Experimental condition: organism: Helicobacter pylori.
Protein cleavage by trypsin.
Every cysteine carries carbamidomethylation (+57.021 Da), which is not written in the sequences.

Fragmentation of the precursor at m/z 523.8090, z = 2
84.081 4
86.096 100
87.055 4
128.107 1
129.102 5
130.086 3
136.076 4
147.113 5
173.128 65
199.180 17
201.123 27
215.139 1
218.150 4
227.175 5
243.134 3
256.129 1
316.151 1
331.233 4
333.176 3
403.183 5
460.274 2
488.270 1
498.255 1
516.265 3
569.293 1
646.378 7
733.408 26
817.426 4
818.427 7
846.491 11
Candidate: SLISSVELAK (possible); or SLLSSVELAK (possible)
The sequence fits with Ile and with Leu.
Observed mass: 1045.603 Da
Peaks accounted for under the best match:
- 84.081: immonium K-17
- 86.096: immonium L/I
- 129.102: y1-18
- 130.086: y1-17
- 147.113: y1
- 173.128: a2
- 199.180: int(LI-28)
- 201.123: b2
- 215.139: int(EL-28)
- 218.150: y2
- 227.175: int(LI)
- 243.134: int(EL)
- 316.151: int(SVE)
- 331.233: y3
- 403.183: int(SSVE)
- 460.274: y4
- 488.270: b5
- 646.378: y6
- 733.408: y7
- 846.491: y8